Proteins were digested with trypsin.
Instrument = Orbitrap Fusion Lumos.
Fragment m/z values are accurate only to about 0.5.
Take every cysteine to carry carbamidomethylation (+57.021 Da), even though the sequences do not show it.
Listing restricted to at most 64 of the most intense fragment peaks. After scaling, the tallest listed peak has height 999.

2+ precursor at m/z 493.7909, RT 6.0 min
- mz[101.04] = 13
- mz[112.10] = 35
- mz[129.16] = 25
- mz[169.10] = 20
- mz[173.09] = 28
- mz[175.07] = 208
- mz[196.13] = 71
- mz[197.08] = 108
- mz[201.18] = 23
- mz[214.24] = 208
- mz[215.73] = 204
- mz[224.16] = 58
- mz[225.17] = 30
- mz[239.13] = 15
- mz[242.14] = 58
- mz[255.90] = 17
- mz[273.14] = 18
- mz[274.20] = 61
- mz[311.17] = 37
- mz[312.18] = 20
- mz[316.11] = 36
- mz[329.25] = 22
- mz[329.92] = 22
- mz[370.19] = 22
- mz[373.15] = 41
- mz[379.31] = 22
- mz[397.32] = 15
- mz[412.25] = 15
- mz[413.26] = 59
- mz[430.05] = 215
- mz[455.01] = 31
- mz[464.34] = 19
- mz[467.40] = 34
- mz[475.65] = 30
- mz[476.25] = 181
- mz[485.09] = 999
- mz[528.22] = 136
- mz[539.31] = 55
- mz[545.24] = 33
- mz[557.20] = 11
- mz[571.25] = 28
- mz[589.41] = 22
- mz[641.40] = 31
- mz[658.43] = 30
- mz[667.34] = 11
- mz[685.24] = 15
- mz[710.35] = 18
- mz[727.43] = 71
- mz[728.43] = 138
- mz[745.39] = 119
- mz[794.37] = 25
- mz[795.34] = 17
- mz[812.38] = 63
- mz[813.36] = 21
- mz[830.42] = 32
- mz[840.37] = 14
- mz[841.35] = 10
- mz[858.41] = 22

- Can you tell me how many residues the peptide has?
  Peptide length = 8 residues.

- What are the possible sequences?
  {"QLSLDVRR": "confident, 98%"}

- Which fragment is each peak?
  101.04 (a1), 175.07 (y1), 214.24 (a2), 224.16 (b2-H2O), 242.14 (b2), 311.17 (b3-H2O), 329.25 (b3), 373.15 (y6(2+)), 412.25 (y3-H2O), 413.26 (y3-NH3), 430.05 (y7(2+) or y3), 485.09 (parent-H2O(2+)), 528.22 (y4-NH3), 539.31 (b5-H2O), 545.24 (y4), 557.20 (b5), 641.40 (y5-NH3), 658.43 (y5), 727.43 (y6-H2O), 728.43 (y6-NH3), 745.39 (y6), 794.37 (b7-H2O), 812.38 (b7), 813.36 (b7 iso1), 858.41 (y7)